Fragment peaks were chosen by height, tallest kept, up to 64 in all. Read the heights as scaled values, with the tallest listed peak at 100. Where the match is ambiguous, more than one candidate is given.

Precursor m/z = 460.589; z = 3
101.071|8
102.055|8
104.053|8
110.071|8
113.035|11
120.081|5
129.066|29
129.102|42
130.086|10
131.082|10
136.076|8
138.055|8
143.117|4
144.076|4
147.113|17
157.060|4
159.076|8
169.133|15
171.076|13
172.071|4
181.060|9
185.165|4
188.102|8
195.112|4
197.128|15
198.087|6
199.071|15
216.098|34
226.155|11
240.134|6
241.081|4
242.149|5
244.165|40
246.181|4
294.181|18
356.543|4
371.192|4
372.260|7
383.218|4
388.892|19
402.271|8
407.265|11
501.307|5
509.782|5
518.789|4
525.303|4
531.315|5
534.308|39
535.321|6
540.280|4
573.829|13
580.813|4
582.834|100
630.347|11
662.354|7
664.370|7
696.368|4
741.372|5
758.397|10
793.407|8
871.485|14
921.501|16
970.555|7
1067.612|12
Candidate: TNPPVIQEEKPK
Posterior probability: 99%
Elemental formula: C61H102N16O20
Share of listed intensity explained: 71%
Bonds covered: 10 of 11
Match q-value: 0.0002
Protein match: Protein disulfide-isomerase A3 (PDIA3, P30101)
Position in protein: 485-496
Taxon: Homo sapiens
Ions assigned: 147.113 (y1 +K); 244.165 (y2 +P); 372.260 (y3 +K); 501.307 (y4 +E); 630.347 (y5 +E); 758.397 (y6 +Q); 871.485 (y7 +I); 970.555 (y8 +V); 1067.612 (y9 +P); 534.308 (y9^2); 356.543 (y9^3); 582.834 (y10^2 +P); 388.892 (y10^3); 216.098 (b2 +TN); 129.102 (y1-H2O); 130.086 (y1-NH3); 226.155 (y2-H2O); 242.149 (y4-H2O^2); 741.372 (y6-NH3); 371.192 (y6-NH3^2); 525.303 (y9-H2O^2); 573.829 (y10-H2O^2); 198.087 (b2-H2O); 199.071 (b2-NH3); 188.102 (a2); 169.133 (internal PV-CO); 195.112 (internal PP); 197.128 (internal PV); 294.181 (internal PPV); 407.265 (internal PPVI); 535.321 (internal PPVIQ); 664.370 (internal PPVIQE); 101.071 (imm(Q)); 102.055 (imm(E))

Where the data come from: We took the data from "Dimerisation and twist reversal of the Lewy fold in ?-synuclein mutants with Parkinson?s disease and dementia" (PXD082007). The sample comes from Homo sapiens. The protein sample was treated with trypsin for digestion. Fragmentation mode: HCD.